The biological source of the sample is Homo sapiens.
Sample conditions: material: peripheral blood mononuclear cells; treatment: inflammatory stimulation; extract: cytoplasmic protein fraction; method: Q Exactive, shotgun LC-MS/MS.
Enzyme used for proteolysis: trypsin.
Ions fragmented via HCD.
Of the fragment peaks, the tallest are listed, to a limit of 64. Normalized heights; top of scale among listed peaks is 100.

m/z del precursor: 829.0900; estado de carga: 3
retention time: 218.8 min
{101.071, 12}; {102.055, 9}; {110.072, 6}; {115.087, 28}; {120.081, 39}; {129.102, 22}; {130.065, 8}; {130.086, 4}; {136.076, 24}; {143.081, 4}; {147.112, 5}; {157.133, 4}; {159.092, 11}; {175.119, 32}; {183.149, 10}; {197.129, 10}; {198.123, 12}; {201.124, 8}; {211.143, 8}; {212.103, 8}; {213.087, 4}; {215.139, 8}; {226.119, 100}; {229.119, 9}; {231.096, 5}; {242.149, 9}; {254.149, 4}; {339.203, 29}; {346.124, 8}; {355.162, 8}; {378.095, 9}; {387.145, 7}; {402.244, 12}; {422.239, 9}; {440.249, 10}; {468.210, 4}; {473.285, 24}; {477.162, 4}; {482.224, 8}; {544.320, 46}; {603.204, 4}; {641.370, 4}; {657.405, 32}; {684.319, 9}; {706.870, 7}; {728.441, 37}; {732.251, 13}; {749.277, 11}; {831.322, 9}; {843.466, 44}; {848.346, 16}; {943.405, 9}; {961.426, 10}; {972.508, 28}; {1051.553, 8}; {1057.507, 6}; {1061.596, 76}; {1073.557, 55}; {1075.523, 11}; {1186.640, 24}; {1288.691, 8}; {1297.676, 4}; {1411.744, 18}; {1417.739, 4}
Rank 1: QSGVDDM[Oxidation]VLLPQITEDAIAANLR
Estimated probability: 0.99
Modified residues: oxidation on M7
Formula: C105H177N29O38S
Bond coverage: 14 of 22
Precursor neutral mass: 2484.248 Da
Peak annotations:
{101.071, 12} "a1"; {102.055, 9} "immonium E"; {110.072, 6} "unassigned"; {115.087, 28} "int AA-CO"; {120.081, 39} "unassigned"; {129.102, 22} "unassigned"; {130.065, 8} "unassigned"; {130.086, 4} "unassigned"; {136.076, 24} "unassigned"; {143.081, 4} "int AA"; {147.112, 5} "unassigned"; {157.133, 4} "unassigned"; {159.092, 11} "unassigned"; {175.119, 32} "y1"; {183.149, 10} "int LP-CO"; {197.129, 10} "int IT-H2O"; {198.123, 12} "int PQ-CO"; {201.124, 8} "unassigned"; {211.143, 8} "int LP"; {212.103, 8} "unassigned"; {213.087, 4} "int TE-H2O"; {215.139, 8} "int IT"; {226.119, 100} "int PQ"; {229.119, 9} "unassigned"; {231.096, 5} "int TE"; {242.149, 9} "int QI"; {254.149, 4} "unassigned"; {339.203, 29} "int LPQ"; {346.124, 8} "int TED"; {355.162, 8} "b4-NH3"; {378.095, 9} "int DDM[Oxidation]"; {387.145, 7} "unassigned"; {402.244, 12} "y3"; {422.239, 9} "y8^2"; {440.249, 10} "int PQIT"; {468.210, 4} "unassigned"; {473.285, 24} "y4"; {477.162, 4} "int VDDM[Oxidation]"; {482.224, 8} "unassigned"; {544.320, 46} "y5"; {603.204, 4} "unassigned"; {641.370, 4} "unassigned"; {657.405, 32} "y6"; {684.319, 9} "int PQITED"; {706.870, 7} "unassigned"; {728.441, 37} "y7"; {732.251, 13} "b7-NH3"; {749.277, 11} "b7"; {831.322, 9} "b8-NH3"; {843.466, 44} "y8"; {848.346, 16} "b8"; {943.405, 9} "unassigned"; {961.426, 10} "b9"; {972.508, 28} "y9"; {1051.553, 8} "unassigned"; {1057.507, 6} "unassigned"; {1061.596, 76} "unassigned"; {1073.557, 55} "y10"; {1075.523, 11} "unassigned"; {1186.640, 24} "y11"; {1288.691, 8} "unassigned"; {1297.676, 4} "y12-NH3"; {1411.744, 18} "y13"; {1417.739, 4} "unassigned"